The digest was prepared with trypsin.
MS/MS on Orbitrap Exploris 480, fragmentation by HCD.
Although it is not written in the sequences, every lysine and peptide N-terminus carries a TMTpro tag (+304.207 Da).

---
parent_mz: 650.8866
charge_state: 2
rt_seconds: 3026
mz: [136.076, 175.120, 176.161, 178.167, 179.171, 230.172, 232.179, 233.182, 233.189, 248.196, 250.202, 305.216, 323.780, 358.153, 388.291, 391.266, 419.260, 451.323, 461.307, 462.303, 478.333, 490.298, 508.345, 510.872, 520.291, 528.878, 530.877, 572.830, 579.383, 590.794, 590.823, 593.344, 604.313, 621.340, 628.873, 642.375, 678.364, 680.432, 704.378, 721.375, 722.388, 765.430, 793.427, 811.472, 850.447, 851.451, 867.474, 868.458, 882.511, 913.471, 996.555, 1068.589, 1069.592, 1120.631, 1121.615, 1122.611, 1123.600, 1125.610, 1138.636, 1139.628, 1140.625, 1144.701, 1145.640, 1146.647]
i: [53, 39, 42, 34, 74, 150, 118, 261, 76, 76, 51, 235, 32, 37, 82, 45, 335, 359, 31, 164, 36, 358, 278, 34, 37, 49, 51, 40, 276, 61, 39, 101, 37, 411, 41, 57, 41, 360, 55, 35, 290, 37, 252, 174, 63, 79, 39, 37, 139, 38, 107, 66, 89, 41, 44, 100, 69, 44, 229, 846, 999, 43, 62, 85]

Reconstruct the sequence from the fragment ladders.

Precursor m/z = 650.8866, charge = 2+, neutral mass = 1299.759 Da.

y ladder, starting at 19.018 for water plus a proton, read from the C-terminus:
y1 451.323: +432.305 = K(+304.21)
y2 508.345: +57.022 = G
y3 579.383: +71.038 = A
y4 680.432: +101.049 = T
y5 811.472: +131.040 = M
y6 882.511: +71.039 = A
Step from the last y ion to MH+: 418.25 = N with the terminal +304.21

b ions: N-terminus first, starting mass one proton (1.007):
b1 419.260: +418.253 = N with the terminal +304.21
b2 490.298: +71.038 = A
b3 621.340: +131.042 = M
b4 722.388: +101.048 = T
b5 793.427: +71.039 = A
b6 850.447: +57.020 = G
Beyond the last b ion, up to the whole peptide (MH+, less water): 432.31 = K(+304.21)

The peptide NAMTAGK is the match, with a theoretical mass of 1299.747 Da.

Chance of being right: 0.99
Ions assigned: 621.340 b(3), 680.432 y(4), 451.323 y(1), 490.298 b(2), 419.260 b(1), 722.388 b(4), 508.345 y(2), 579.383 y(3), 793.427 b(5), 305.216 tag ion, 811.472 y(5), 462.303 a(2), 882.511 y(6), 593.344 a(3), 850.447 b(6), 642.375 prec-17^2+, 704.378 b(4)-18, 391.266 a(1), 765.430 a(5), 604.313 b(3)-17